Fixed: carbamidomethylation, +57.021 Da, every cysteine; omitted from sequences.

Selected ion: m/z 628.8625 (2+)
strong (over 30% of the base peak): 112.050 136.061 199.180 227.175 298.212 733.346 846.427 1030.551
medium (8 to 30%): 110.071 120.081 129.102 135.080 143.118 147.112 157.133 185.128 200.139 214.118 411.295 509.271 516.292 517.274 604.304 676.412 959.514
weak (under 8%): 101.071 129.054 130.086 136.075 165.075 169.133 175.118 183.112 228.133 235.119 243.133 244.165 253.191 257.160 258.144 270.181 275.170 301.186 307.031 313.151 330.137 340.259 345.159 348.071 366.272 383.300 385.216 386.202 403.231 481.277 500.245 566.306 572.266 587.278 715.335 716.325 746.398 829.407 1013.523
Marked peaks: y1 +K = 147.112; y2 +Q = 275.170; y3 +Q = 403.231; y4 +N = 517.274; y5 +S = 604.304; y6 +E = 733.346; y7 +L = 846.427; y8 +L = 959.514; y9 +A = 1030.551; b2 +LI = 227.175; b3 +A = 298.212; b4 +L = 411.295; y1-H2O = 129.102; y1-NH3 = 130.086; y2-H2O = 257.160; y2-NH3 = 258.144; y3-H2O = 385.216; y3-NH3 = 386.202; y4-NH3 = 500.245; y5-NH3 = 587.278; y6-H2O = 715.335; y6-NH3 = 716.325; y7-NH3 = 829.407; y9-NH3 = 1013.523; a2 = 199.180; a4 = 383.300; internal-IA-CO = 157.133; internal-IA = 185.128; internal-LE = 243.133; internal-SNQ = 330.137; Q immonium = 101.071
Putative peptide: LIALLESNQQK
Match probability: 0.99
Other possibilities: none
PTMs: none
Precursor mass error: -2.5 ppm
Organism: Homo sapiens
Measured neutral mass: 1255.710 Da

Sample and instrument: The sample originates from Homo sapiens. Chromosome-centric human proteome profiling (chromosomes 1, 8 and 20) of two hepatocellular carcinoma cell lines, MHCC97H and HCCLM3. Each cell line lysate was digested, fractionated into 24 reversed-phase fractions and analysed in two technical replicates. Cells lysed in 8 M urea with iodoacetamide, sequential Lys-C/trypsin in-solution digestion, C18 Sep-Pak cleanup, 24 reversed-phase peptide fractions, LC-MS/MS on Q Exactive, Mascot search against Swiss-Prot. MS/MS fragmentation: HCD.